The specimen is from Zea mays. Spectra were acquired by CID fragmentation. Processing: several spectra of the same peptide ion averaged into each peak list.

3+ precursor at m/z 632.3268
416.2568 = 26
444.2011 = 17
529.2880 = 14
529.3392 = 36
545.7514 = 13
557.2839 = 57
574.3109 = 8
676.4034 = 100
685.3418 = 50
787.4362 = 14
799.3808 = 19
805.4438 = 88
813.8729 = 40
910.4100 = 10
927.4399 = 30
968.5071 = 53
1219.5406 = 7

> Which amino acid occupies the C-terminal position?
Arginine, i.e. R.

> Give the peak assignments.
[(416.26, "y3"), (444.20, "b4"), (529.29, "a5"), (529.34, "y4"), (545.75, "b9++"), (557.28, "b5"), (676.40, "y5"), (685.34, "b6"), (787.44, "y6-H2O"), (799.38, "b7"), (805.44, "y6"), (910.41, "b8-NH3"), (927.44, "b8"), (968.51, "y7"), (1219.54, "b10")]

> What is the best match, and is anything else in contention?
KEDAIQNQYEFLIQR - high, 99%

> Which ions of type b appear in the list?
b4, b5, b6, b7, b8, b9 and b10.

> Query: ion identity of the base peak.
Ion: y5. m/z: 676.4034. Corresponds to the last 5 residues (FLIQR), charge 1+.

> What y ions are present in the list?
y3, y4, y5, y6 and y7.

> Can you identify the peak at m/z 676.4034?
m/z 676.4034 is due to y5, that is, the last 5 residues (FLIQR), charge 1+.